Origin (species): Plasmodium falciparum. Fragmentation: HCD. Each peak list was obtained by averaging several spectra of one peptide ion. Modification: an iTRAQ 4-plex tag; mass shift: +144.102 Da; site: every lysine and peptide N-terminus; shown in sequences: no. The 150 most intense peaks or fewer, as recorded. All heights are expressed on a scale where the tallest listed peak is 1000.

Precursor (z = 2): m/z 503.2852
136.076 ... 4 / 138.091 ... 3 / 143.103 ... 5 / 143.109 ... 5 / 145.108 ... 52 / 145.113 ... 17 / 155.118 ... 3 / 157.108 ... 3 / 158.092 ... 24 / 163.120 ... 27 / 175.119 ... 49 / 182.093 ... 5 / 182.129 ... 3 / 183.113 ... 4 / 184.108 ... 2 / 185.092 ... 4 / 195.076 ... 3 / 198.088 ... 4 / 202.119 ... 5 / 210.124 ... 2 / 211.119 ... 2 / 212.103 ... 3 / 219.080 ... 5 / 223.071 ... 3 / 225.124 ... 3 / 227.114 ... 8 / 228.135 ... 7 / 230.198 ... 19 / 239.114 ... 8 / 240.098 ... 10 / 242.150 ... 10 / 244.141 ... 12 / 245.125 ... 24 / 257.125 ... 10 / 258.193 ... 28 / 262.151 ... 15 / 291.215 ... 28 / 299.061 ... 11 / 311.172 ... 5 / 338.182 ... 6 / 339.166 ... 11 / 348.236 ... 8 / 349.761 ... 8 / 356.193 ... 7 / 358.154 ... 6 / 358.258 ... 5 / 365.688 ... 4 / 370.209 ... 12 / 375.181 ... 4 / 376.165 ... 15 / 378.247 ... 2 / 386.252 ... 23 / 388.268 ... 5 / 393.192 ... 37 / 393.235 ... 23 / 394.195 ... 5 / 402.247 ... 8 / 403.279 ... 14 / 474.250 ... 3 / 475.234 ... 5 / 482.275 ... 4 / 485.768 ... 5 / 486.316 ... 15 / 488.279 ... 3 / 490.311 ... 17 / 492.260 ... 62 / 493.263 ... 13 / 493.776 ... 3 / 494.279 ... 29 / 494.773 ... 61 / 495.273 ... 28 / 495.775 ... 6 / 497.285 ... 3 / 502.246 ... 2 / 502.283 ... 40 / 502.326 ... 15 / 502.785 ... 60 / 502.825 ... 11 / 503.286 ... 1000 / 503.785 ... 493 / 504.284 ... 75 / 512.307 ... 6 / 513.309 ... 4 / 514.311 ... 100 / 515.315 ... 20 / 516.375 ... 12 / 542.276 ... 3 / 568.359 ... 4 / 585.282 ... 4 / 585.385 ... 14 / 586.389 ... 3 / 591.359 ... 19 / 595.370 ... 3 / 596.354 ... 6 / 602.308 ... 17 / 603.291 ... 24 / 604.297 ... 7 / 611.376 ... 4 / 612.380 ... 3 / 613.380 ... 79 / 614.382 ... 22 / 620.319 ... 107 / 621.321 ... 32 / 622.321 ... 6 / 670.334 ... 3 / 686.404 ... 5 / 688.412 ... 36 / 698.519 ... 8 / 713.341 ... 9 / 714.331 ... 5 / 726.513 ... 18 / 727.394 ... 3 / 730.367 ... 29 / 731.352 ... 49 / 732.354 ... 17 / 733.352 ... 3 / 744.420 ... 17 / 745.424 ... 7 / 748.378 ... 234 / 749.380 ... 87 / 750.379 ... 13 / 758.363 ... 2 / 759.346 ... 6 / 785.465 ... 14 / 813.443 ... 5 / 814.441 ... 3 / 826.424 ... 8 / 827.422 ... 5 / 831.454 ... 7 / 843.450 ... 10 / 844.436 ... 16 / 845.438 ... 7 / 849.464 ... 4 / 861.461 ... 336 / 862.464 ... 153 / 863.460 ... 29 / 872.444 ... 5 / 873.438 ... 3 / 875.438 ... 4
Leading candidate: LQQVMSR (high)
Mods: only the fixed ones
Formula: C39[13C]3H76N13[15N]O12S
Theoretical neutral mass: 1004.5559 Da
Matched intensity: 72%
Cleavages seen: 6 of 6
Order taken from the database: none
Ion assignments: 175.119: y1; 262.151: y2; 393.192: y3; 492.260: y4; 620.319: y5; 748.378: y6; 258.193: b1; 386.252: b2; 514.311: b3; 613.380: b4; 744.420: b5; 831.454: b6; 157.108: y1-H2O; 158.092: y1-NH3; 244.141: y2-H2O; 245.125: y2-NH3; 375.181: y3-H2O; 376.165: y3-NH3; 474.250: y4-H2O; 475.234: y4-NH3; 602.308: y5-H2O; 603.291: y5-NH3; 730.367: y6-H2O; 731.352: y6-NH3; 365.688: y6-H2O 2+; 497.285: b3-NH3; 595.370: b4-H2O; 596.354: b4-NH3; 727.394: b5-NH3; 813.443: b6-H2O; 230.198: a1; 358.258: a2; 486.316: a3; 585.385: a4; 494.279: parent-H2O 2+; 494.773: parent-NH3 2+; 503.286: parent 2+; 219.080: int(MS); 228.135: int(QV); 257.125: int(QQ); 356.193: int(QQV); 145.108: intact tag; 394.195: y3 iso1; 493.263: y4 iso1; 495.273: parent-NH3 2+ iso1; 495.775: parent-NH3 2+ iso2; 503.785: parent 2+ iso1; 504.284: parent 2+ iso2; 515.315: b3 iso1; 586.389: a4 iso1; 604.297: y5-NH3 iso1; 614.382: b4 iso1; 621.321: y5 iso1; 622.321: y5 iso2; 732.354: y6-NH3 iso1; 733.352: y6-NH3 iso2; 745.424: b5 iso1; 749.380: y6 iso1; 750.379: y6 iso2; 814.441: b6-H2O iso1